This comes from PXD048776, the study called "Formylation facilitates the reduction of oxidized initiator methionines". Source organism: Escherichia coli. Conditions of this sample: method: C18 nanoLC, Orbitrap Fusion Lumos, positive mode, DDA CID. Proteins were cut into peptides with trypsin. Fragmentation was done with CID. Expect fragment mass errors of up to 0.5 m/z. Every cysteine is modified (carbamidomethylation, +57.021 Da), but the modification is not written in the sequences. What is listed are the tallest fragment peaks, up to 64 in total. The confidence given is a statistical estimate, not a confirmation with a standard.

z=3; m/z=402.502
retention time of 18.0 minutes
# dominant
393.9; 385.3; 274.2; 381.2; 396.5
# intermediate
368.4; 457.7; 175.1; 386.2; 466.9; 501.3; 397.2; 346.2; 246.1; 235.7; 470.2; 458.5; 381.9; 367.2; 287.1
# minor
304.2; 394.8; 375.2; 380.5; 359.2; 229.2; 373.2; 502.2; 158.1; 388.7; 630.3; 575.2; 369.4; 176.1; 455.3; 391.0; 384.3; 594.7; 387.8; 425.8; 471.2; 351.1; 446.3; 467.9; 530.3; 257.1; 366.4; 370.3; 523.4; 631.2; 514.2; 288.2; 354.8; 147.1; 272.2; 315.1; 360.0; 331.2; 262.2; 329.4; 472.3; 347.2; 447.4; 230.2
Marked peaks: b2 = 274.2 | precursor-H2O+++ = 396.5 | y8++ = 466.9 | a2 = 246.1 | a3 = 375.2 | b9++ = 530.3 | y9++ = 523.4 | y4 = 514.2 | y1 = 147.1 | y5++ = 331.2 | y2 = 262.2
What it could be:
1) CLEAAM[Oxidation]DHDK 95%
Modified residues: oxidation on M6 | Monoisotopic mass: 1204.4853 Da | Intensity explained: 21% | Cleavages seen: 6 of 9 | Source protein: Lon protease (lon, P0A9M0) | Residues: 39-48 | Species: Escherichia coli | Neutral mass: 1204.484 Da | Order not fixed by the main ion series: E3-A5, D7-H8